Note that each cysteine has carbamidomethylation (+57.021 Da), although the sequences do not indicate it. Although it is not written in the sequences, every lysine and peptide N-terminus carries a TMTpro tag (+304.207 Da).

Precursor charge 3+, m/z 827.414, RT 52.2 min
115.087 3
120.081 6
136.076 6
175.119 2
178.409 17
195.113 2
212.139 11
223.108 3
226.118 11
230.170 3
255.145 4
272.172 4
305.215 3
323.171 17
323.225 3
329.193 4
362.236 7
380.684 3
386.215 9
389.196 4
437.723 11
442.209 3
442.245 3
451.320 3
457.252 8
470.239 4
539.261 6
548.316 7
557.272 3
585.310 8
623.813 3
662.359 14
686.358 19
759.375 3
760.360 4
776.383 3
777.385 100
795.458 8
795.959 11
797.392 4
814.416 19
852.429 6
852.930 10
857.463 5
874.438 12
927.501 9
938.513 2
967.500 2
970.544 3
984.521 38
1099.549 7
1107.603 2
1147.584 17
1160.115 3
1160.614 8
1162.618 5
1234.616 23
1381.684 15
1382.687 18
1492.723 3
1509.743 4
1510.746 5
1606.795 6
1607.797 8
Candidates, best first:
  GWNDPPQFSYGLQTQAGGPR (prob. 99%)
Modified residues: only the fixed ones
Elemental formula: C105[13C]7H163N29[15N]2O33
Intensity explained: 78%
Backbone bonds with an ion: 19 of 19
Protein: Steroid receptor RNA activator 1 (SRA1, Q9HD15)
Organism: Homo sapiens
Order not fixed by the main ion series: none
Peak assignments:
- 175.12: y_1
- 272.17: y_2
- 329.19: y_3
- 386.22: y_4
- 457.25: y_5
- 585.31: y_6
- 686.36: y_7
- 814.42: y_8
- 927.50: y_9
- 984.52: y_10
- 1147.58: y_11
- 1234.62: y_12
- 1381.68: y_13
- 1509.74: y_14
- 1606.80: y_15
- 852.43: y_16^2
- 362.24: b_1
- 548.32: b_2
- 662.36: b_3
- 777.39: b_4
- 874.44: b_5
- 1099.55: b_7
- 255.15: y_2-NH3
- 797.39: y_8-NH3
- 967.50: y_10-NH3
- 1492.72: y_14-NH3
- 759.38: b_4-H2O
- 760.36: b_4-NH3
- 195.11: int(PP)
- 226.12: int(PQ)
- 323.17: int(PPQ)
- 470.24: int(PPQF)
- 557.27: int(PPQFS)
- 120.08: Imm-F
- 136.08: Imm-Y
- 305.22: intact tag
- 852.93: y_16^2+i
- 1382.69: y_13+i
- 1510.75: y_14+i
- 1607.80: y_15+i

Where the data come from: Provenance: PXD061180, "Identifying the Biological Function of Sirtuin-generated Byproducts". This sample is of Homo sapiens origin. Sample conditions: strain: HCT116; material: cell lysate; extract: soluble fraction after 48-58 °C heat gradient; multiplexed treatments: water control, O-acetyl-ADP-ribose, ADP-ribose, nicotinamide, NAD, AMP (1 mM each). The peptides come from proteins digested with trypsin. Fragmentation: HCD; instrument: Orbitrap Fusion Lumos.